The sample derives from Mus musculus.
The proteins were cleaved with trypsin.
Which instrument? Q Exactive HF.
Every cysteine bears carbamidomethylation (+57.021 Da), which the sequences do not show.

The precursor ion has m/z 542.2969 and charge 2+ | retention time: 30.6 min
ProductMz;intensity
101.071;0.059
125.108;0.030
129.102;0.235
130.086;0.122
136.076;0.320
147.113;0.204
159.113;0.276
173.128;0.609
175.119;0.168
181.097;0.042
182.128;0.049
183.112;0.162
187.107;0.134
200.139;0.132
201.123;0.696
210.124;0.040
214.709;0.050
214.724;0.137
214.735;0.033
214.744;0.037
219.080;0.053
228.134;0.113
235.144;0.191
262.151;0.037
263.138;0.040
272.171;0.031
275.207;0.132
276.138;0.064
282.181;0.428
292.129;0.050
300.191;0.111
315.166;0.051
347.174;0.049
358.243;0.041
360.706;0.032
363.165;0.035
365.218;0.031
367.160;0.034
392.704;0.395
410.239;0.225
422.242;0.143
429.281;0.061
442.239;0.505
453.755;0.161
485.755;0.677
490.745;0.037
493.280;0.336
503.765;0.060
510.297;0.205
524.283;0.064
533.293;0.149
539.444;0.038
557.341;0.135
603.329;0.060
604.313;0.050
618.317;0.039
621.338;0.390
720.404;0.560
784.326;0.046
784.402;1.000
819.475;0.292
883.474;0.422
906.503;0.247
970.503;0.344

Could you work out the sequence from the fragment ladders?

The neutral mass is 1082.579 Da for the 2+ precursor at m/z 542.2969.

y series, read from the C-terminus, beginning at water plus a proton (19.018):
y1 147.113: +128.095 = K
y2 275.207: +128.094 = K
y3 422.242: +147.035 = M(+15.99)
y4 493.280: +71.038 = A
y5 621.338: +128.058 = Q
y6 784.402: +163.064 = Y
y7 883.474: +99.072 = V
y8 970.503: +87.029 = S
Going from the last y ion to the whole peptide (MH+): 113.08 = L/I

The b ions, taken from the N-terminus, build up from a proton (1.007):
b2 201.123: +200.116 = a gap that could be L/I + S, or T + V
b3 300.191: +99.068 = V

The peptide LSVYQAM[Oxidation]KK is the match, with a theoretical mass of 1082.579 Da. The ladders do not distinguish L from I.

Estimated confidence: confident
Interpreted peaks:
imm. Q	101.071
y1-H2O	129.102
y1-NH3	130.086
imm. Y	136.076
y1	147.113
internal SV-CO	159.113
a2	173.128
b2-H2O	183.112
internal SV	187.107
b2	201.123
internal AM[Oxidation]	219.080
internal VY-CO	235.144
internal VY	263.138
y2	275.207
internal M[Oxidation]K	276.138
b3-H2O	282.181
internal YQ	292.129
b3	300.191
internal AM[Oxidation]K	347.174
y3-CH4SO	358.243
y6-CH4SO(2+)	360.706
internal YQA	363.165
y6(2+)	392.704
y7-CH4SO(2+)	410.239
y3	422.242
y4-CH4SO	429.281
y7(2+)	442.239
y8-CH4SO(2+)	453.755
y8(2+)	485.755
y4	493.280
precursor-CH4SO(2+)	510.297
precursor-H2O(2+)	533.293
y5-CH4SO	557.341
y5-NH3	604.313
y5	621.338
y6-CH4SO	720.404
y6	784.402
y7-CH4SO	819.475
y7	883.474
y8-CH4SO	906.503
y8	970.503